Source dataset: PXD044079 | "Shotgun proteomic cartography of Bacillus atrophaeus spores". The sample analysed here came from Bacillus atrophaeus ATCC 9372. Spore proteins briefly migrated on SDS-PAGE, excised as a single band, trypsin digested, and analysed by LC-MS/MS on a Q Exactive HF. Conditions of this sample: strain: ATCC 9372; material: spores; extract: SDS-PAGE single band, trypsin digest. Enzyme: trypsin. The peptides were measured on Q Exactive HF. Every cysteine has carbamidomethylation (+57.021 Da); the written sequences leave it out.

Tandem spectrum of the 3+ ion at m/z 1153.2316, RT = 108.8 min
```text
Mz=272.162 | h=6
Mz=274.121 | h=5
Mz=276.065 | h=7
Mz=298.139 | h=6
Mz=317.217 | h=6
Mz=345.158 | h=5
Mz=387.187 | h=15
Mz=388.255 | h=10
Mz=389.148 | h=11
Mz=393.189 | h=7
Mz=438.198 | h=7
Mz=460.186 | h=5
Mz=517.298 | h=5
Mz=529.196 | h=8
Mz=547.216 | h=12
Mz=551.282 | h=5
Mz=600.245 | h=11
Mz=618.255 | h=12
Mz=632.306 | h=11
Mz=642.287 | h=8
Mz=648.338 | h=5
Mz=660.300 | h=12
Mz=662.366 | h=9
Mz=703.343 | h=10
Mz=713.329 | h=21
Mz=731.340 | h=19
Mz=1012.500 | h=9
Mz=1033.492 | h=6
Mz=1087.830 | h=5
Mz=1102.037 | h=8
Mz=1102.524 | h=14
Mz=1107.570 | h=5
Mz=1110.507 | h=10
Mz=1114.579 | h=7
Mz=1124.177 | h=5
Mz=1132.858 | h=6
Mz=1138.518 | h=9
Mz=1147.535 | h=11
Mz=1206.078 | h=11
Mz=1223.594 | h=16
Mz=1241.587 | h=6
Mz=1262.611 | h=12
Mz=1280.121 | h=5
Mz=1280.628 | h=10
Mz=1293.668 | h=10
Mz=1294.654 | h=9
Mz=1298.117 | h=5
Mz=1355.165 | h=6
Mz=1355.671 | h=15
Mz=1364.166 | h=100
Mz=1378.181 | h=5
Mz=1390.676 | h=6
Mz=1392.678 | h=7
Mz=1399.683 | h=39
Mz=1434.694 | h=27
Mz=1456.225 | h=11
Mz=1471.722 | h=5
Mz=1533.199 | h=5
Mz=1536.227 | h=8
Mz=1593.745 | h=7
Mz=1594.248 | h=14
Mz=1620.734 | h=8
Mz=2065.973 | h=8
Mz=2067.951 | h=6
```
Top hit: TGIDCLAPALGSVHGPYKGEPNLGFEEMEAIGK (0.99)
Molecular formula: C152H237N39O49S2
Theoretical neutral mass: 3456.6694 Da
Precursor error: +1.0 ppm
Bonds covered: 17 of 32
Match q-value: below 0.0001
Source protein: Fructose-bisphosphate aldolase (BATR1942_16520, A0ABN3ZGP5)
Taxon: Bacillus atrophaeus
Residues whose order the peaks leave open: T1-I3, P8-A9, G11-V13, G15-K18, G19-E20, P21-N22, G24-E27, I31-K33
Assigned peaks: y3 = 317.217; y4 = 388.255; y5 = 517.298; y6 = 648.338; y10 = 1110.507; y11 = 1223.594; y13 = 1434.694; y15 = 1620.734; y19 = 2065.973; y19++ = 1033.492; y20++ = 1102.037; y24++ = 1280.121; y26++ = 1364.166; y27++ = 1399.683; y28++ = 1456.225; y29++ = 1536.227; y30++ = 1593.745; b3 = 272.162; b4 = 387.187; b5 = 547.216; b6 = 660.300; b7 = 731.340; b10 = 1012.500; b14 = 1392.678; y26-H2O++ = 1355.165; y26-NH3++ = 1355.671; y27-H2O++ = 1390.676; b6-H2O = 642.287; b7-H2O = 713.329; a6 = 632.306; a7 = 703.343; precursor-NH3+++ = 1147.535; internal-CL = 274.121; internal-DC = 276.065; internal-CLA = 345.158; internal-IDC = 389.148; internal-DCLA = 460.186; y24++ isotope = 1280.628; y30++ isotope = 1594.248